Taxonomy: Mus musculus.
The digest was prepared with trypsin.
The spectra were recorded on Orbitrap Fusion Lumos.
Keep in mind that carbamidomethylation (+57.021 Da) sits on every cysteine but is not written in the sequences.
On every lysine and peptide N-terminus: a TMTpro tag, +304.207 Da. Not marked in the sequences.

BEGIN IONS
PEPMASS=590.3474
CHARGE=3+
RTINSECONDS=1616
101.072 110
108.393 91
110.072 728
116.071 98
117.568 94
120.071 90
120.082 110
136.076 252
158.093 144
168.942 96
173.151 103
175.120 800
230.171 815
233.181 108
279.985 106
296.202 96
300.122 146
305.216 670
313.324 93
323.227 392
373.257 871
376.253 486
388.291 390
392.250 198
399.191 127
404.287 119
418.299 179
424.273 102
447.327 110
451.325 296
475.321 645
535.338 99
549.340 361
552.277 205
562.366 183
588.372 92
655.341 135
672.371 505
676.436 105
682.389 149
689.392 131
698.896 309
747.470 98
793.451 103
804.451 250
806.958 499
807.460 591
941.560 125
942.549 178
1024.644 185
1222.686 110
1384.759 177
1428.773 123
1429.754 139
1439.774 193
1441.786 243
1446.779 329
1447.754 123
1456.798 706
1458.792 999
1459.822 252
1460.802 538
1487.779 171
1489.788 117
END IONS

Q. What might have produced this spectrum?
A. SCLKPSDVVR
Estimated confidence: 99%

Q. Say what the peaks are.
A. 373.257 [y3] | 175.120 [y1] | 305.216 [tag ion] | 672.371 [y6] | 549.340 [b4²⁺] | 698.896 [b7²⁺] | 552.277 [b2] | 392.250 [b1] | 300.122 [PSD internal] | 158.093 [y1-NH3] | 655.341 [y6-NH3] | 689.392 [y9²⁺] | 399.191 [PSDV internal]

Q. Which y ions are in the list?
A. y1, y3, y6 and y9.

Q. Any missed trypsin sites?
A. Missed cleavages: none.